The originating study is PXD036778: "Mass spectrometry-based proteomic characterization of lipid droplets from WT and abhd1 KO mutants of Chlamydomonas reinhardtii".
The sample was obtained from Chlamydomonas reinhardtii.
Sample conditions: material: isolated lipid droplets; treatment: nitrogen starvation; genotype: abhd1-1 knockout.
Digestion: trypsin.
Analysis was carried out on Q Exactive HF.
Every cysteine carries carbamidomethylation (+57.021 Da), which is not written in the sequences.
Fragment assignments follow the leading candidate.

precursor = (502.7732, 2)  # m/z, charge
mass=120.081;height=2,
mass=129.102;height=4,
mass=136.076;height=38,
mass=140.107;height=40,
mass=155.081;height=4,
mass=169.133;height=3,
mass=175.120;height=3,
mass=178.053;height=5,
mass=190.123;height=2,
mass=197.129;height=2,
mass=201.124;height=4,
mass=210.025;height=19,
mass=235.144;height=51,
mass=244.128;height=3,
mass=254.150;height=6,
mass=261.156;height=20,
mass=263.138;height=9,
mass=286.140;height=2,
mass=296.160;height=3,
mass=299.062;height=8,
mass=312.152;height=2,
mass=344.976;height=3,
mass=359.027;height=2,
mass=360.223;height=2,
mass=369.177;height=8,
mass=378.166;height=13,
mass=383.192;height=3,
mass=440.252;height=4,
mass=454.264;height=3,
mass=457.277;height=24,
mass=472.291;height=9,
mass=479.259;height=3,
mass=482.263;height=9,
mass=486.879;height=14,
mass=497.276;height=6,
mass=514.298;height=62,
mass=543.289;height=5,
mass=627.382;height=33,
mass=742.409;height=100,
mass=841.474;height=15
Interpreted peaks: 261.156 -> y2 | 360.223 -> y3 | 457.277 -> y4 | 514.298 -> y5 | 627.382 -> y6 | 742.409 -> y7 | 841.474 -> y8 | 263.138 -> b2 | 378.166 -> b3 | 129.102 -> y1-H2O | 244.128 -> y2-NH3 | 440.252 -> y4-NH3 | 497.276 -> y5-NH3 | 235.144 -> a2 | 155.081 -> int GP | 169.133 -> int PV-CO | 197.129 -> int PV | 254.150 -> int GPV | 286.140 -> int DIG | 383.192 -> int DIGP | 136.076 -> imm Y
Top hit: YVDIGPVNK
Posterior probability: 0.99
Formula: C46H73N11O14
Intensity explained: 74%
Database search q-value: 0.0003
Source protein: Terpene cyclase/mutase family member (CHLRE_01g011100v5, A0A2K3E5J2)
Organism: Chlamydomonas reinhardtii
Observed mass: 1003.532 Da